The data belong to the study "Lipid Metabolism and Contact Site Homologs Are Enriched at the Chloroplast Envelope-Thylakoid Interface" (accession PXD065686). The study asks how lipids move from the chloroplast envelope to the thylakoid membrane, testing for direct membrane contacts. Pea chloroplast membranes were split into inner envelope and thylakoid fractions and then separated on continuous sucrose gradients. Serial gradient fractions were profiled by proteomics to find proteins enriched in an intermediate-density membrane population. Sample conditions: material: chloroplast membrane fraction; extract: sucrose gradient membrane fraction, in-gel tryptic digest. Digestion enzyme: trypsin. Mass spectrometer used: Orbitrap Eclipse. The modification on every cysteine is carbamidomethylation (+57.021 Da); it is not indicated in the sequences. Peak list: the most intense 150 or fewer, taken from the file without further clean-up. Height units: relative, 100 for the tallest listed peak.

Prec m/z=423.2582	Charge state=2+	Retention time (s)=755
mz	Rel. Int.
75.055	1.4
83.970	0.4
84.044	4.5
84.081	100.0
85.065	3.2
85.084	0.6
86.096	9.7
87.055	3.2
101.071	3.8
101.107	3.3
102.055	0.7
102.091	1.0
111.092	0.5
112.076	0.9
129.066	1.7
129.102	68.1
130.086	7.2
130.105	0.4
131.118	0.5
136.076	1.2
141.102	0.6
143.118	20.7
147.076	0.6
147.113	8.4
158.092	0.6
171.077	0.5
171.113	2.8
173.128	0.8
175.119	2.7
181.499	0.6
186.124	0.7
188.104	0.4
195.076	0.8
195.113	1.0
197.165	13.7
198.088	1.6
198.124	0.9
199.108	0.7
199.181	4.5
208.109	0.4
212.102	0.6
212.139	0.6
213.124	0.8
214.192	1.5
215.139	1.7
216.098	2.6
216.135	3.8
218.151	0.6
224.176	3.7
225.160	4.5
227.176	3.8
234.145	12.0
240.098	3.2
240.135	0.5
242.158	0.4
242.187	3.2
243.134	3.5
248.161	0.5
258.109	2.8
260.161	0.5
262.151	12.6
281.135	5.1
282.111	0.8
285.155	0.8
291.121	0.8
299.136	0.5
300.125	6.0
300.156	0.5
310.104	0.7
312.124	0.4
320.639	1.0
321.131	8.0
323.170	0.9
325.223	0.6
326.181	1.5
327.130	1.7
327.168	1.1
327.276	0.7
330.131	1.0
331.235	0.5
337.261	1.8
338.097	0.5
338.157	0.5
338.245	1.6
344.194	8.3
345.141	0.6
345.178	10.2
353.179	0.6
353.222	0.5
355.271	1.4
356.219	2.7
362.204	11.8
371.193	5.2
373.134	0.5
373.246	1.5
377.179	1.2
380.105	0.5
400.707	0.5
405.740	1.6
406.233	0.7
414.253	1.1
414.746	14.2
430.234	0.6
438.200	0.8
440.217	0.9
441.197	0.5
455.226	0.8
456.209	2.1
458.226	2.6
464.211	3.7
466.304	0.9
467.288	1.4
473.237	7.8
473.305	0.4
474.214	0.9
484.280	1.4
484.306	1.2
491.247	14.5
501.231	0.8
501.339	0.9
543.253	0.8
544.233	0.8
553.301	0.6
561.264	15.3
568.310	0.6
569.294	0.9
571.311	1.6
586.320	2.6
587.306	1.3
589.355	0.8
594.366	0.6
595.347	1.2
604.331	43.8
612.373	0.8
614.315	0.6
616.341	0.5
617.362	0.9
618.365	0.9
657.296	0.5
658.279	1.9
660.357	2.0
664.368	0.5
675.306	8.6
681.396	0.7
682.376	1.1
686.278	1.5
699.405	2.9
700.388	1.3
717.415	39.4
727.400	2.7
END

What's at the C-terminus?
K, lysine.

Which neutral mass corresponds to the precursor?
Neutral mass = 2 × (m/z − 1.00728) = 844.502 Da.

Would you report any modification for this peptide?
The answer is no.

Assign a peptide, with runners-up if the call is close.
  KLLEQSK (0.99)

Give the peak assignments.
147.113 (y1), 234.145 (y2), 362.204 (y3), 491.247 (y4), 604.331 (y5), 717.415 (y6), 242.187 (b2), 355.271 (b3), 612.373 (b5), 699.405 (b6), 129.102 (y1-H2O), 130.086 (y1-NH3), 216.135 (y2-H2O), 344.194 (y3-H2O), 345.178 (y3-NH3), 473.237 (y4-H2O), 586.320 (y5-H2O), 587.306 (y5-NH3), 700.388 (y6-NH3), 224.176 (b2-H2O), 225.160 (b2-NH3), 337.261 (b3-H2O), 338.245 (b3-NH3), 466.304 (b4-H2O), 467.288 (b4-NH3), 594.366 (b5-H2O), 595.347 (b5-NH3), 681.396 (b6-H2O), 682.376 (b6-NH3), 101.107 (a1), 214.192 (a2), 327.276 (a3), 414.253 (p-H2O++), 414.746 (p-NH3++), 327.130 (int EQS-H2O), 345.141 (int EQS), 356.219 (int LLE), 371.193 (int LEQ), 458.226 (int LEQS), 484.280 (int LLEQ), 84.044 (immonium E-H2O), 84.081 (immonium K-NH3), 86.096 (immonium L/I), 101.071 (immonium Q), 102.055 (immonium E), 85.084 (immonium K-NH3 M+1), 130.105 (y1-H2O M+1)

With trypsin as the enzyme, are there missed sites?
1, on the C-terminal side of K1.

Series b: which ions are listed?
b2, b3, b5 and b6.

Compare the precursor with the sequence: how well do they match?
Referenced to the computed m/z of 423.2582, the error is 0.0 ppm.

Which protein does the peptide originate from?
Uncharacterized protein (KIW84_023750, A0A9D5B6W1, Pisum sativum), residues 120 to 126.